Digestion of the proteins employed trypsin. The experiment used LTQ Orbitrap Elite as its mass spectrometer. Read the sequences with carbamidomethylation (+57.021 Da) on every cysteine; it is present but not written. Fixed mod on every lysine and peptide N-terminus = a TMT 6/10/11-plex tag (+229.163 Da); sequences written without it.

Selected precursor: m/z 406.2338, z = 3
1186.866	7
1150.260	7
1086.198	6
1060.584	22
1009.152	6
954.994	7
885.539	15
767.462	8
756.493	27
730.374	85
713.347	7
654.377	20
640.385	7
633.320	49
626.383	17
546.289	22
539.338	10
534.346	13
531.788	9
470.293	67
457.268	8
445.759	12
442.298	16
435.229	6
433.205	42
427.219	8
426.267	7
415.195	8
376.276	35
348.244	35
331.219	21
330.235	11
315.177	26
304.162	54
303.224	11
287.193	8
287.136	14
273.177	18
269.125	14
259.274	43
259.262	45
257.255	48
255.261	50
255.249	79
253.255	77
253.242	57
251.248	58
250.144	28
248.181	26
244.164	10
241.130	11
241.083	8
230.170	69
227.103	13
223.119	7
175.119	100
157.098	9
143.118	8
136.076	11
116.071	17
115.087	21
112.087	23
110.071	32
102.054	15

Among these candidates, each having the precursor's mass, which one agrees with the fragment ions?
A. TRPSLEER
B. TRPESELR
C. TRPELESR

A, peptide TRPSLEER. The counts of b and y ions that match are 9 for A, 5 for B and 5 for C.

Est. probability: 99%
What each peak is:
y1	175.119
y2	304.162
y3	433.205
y4	546.289
y5	633.320
y6	730.374
b1	331.219
b2++	244.164
b6++	457.268
y2-NH3	287.136
y3-H2O	415.195
y6-NH3	713.347
y7-NH3++	435.229
b2-NH3	470.293
b4-NH3	654.377
b5-NH3	767.462
a1	303.224
PSLE internal	427.219
immonium E	102.054
immonium R-NH3	112.087
whole tag	230.170